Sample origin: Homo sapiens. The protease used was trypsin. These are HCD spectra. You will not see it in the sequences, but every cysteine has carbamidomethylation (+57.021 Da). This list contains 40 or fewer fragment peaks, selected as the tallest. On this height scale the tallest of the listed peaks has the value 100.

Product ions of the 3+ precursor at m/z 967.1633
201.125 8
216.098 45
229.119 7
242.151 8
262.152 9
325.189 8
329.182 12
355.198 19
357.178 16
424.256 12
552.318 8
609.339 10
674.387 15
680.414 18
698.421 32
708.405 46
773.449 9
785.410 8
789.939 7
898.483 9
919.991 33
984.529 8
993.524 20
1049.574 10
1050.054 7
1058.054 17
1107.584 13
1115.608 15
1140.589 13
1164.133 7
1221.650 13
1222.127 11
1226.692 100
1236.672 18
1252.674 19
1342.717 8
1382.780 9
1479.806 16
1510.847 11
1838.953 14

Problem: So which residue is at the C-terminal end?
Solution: R (arginine).

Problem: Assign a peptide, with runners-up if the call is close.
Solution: SQLQ(deam)DLVEFPYVNLHNEVVGIIESR
Assignment confidence: 0.98

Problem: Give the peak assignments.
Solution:
* 201.125 = internal-DL-CO
* 216.098 = b_2
* 229.119 = internal-DL
* 242.151 = internal-QL
* 262.152 = y_2
* 329.182 = b_3
* 674.387 = y_6
* 773.449 = y_7
* 785.410 = b_7
* 789.939 = y_14^2
* 919.991 = y_16^2
* 984.529 = y_9-NH3
* 993.524 = y_17^2
* 1058.054 = y_18^2
* 1107.584 = y_19^2
* 1115.608 = y_10
* 1164.133 = y_20^2
* 1221.650 = y_21^2
* 1252.674 = y_11
* 1342.717 = y_23^2
* 1479.806 = y_13
* 1838.953 = y_16

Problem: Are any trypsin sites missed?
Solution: It has none.